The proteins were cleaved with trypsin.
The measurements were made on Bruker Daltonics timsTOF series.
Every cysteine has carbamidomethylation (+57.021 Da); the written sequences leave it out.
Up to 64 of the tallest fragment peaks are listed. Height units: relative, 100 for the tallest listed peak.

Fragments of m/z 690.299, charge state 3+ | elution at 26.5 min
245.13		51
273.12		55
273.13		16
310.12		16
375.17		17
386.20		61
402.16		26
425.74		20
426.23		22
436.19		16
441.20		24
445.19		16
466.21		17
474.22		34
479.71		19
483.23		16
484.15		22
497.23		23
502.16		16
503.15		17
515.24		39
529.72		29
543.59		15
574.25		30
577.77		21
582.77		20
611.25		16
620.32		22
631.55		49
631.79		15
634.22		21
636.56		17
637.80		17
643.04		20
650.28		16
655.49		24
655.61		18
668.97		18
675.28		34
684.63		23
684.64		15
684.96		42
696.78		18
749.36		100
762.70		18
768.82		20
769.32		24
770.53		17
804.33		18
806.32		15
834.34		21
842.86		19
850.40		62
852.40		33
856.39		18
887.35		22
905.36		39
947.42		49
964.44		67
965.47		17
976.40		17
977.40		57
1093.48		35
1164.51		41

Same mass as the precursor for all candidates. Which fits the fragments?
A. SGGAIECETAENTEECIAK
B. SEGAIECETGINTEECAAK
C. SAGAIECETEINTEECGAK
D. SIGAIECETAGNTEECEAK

SGGAIECETAENTEECIAK, listed as A.

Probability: 0.99
Assigned peaks: 245.13 -> a4, 273.12 -> b4, 375.17 -> y6++, 386.20 -> b5, 474.22 -> y8-NH3++, 497.23 -> b6-H2O, 515.24 -> b6, 574.25 -> y10-NH3++, 582.77 -> y10++, 675.28 -> b7, 684.63 -> precursor-NH3+++, 684.96 -> precursor-NH3+++ iso1, 749.36 -> y6, 768.82 -> y13-H2O++, 769.32 -> y13-NH3++, 804.33 -> b8, 850.40 -> y7, 887.35 -> b9-H2O, 905.36 -> b9, 947.42 -> y8-NH3, 964.44 -> y8, 976.40 -> b10, 1093.48 -> y9, 1164.51 -> y10